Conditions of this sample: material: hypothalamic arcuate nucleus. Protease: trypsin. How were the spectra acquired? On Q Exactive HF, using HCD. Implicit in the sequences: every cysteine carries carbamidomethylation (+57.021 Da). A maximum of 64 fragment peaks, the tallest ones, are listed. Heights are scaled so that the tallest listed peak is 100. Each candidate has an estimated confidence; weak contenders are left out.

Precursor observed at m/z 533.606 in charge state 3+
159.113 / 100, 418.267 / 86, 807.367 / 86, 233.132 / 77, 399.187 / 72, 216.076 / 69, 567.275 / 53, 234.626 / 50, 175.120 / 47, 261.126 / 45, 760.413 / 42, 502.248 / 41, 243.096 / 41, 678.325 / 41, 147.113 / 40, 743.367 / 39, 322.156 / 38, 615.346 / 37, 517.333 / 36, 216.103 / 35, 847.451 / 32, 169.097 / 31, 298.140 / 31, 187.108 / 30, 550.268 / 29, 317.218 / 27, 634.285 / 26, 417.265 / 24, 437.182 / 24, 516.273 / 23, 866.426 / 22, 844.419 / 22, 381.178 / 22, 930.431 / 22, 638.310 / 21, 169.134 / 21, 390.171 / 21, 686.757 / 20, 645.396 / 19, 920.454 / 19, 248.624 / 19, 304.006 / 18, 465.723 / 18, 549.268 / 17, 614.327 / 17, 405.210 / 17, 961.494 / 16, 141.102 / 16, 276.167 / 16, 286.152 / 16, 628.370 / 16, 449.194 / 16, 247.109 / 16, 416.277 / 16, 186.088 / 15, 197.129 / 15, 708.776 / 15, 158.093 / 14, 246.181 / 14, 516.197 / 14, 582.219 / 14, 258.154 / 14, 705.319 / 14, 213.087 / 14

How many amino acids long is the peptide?
Residues: 16.

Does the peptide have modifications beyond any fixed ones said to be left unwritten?
Negative.

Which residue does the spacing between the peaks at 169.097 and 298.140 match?
The spacing comes out at 129.043. That corresponds to glutamate (E), residue mass 129.043.

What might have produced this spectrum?
PAETPAANSDQTVAVK
Match probability: 98%

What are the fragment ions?
141.102 = a(2) | 147.113 = y(1) | 159.113 = y(3)²⁺ | 169.097 = b(2) | 246.181 = y(2) | 298.140 = b(3) | 317.218 = y(3) | 381.178 = b(4)-H2O | 399.187 = b(4) | 517.333 = y(5) | 549.268 = b(6)-H2O | 567.275 = b(6) | 628.370 = y(6)-NH3 | 638.310 = b(7) | 645.396 = y(6) | 760.413 = y(7) | 847.451 = y(8) | 961.494 = y(9)

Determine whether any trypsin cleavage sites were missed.
It has none.

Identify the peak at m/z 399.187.
The signal at m/z 399.187 is annotated b(4): the first 4 residues (PAET), charge 1+.

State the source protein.
Brain acid soluble protein 1 (BASP1, P80724), residues 211 to 226.